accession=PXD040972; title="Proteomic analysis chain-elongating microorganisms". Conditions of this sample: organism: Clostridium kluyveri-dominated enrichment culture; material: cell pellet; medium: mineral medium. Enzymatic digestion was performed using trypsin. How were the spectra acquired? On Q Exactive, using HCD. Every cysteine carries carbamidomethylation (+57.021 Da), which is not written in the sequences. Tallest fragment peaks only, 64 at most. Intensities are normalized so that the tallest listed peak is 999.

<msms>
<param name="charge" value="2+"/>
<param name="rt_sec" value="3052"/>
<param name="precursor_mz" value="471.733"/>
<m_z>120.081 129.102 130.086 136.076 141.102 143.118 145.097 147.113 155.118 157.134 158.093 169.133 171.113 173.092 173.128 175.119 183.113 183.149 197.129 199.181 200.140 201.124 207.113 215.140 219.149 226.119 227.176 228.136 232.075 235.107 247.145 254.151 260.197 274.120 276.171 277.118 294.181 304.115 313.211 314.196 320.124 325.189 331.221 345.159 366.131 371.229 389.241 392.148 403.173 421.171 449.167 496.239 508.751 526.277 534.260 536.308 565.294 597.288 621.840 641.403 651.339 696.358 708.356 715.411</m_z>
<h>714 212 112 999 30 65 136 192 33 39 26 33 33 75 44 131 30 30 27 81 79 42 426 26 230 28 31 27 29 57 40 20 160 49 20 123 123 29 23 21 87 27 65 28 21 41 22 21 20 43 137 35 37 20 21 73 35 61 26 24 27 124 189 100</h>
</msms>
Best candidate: AYGDFEIK
Confidence: high
Modified residues: none
Cleavages seen: 6 of 7
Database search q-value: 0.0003
Precursor neutral mass: 941.451 Da
Residues the ladder does not order: A1-Y2
Annotation:
  136.076 immonium Y
  120.081 immonium F
  207.113 a2
  129.102 y1-H2O
  147.113 y1
  708.356 y6
  260.197 y2
  449.167 int. GDFE
  277.118 int. FE
  130.086 y1-NH3
  320.124 int. GDF
  536.308 y4
  235.107 b2
  274.120 b3-H2O
  371.229 y3-H2O
  651.339 y5
  389.241 y3
  392.148 int. DFE